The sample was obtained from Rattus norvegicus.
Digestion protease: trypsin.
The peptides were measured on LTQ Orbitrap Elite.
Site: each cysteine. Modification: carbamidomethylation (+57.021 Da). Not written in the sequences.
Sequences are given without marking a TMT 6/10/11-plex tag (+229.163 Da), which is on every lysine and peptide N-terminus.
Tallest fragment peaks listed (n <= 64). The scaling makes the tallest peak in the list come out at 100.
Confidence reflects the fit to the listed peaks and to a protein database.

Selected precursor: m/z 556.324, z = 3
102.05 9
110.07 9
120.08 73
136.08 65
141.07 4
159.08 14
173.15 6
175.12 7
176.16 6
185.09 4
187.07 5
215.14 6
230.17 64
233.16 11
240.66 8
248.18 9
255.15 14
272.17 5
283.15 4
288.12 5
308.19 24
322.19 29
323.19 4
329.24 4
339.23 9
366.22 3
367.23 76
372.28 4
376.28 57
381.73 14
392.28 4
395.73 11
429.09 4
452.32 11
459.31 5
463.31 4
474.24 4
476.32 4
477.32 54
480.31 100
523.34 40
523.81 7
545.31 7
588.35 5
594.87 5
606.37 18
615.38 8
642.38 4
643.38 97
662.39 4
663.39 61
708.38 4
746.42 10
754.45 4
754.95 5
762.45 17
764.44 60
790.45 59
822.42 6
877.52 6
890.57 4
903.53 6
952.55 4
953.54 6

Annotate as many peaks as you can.
y1 +K	376.28
y2 +T	477.32
y3 +E	606.37
y4 +G	663.39
y5 +T	764.44
y6 +I	877.52
b1 +H	367.23
b2 +I	480.31
b2^2	240.66
b3 +Y	643.38
b3^2	322.19
b4 +F	790.45
b4^2	395.73
b5 +I	903.53
y2-H2O	459.31
y3-H2O	588.35
y4-H2O^2	323.19
y5-H2O	746.42
a1	339.23
a2	452.32
a3	615.38
a4	762.45
internal TG-H2O	141.07
internal TG	159.08
internal GE	187.07
internal IT	215.14
internal TGE	288.12
Imm-E	102.05
Imm-H	110.07
Imm-F	120.08
Imm-Y	136.08
whole tag	230.17

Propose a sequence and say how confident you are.
HIYFITGETK
Confidence in the match: 0.99

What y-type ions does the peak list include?
y1, y2, y3, y4, y5 and y6.

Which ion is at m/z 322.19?
Ion b3^2 is the peak at m/z 322.19: the first 3 residues (HIY), charge 2+.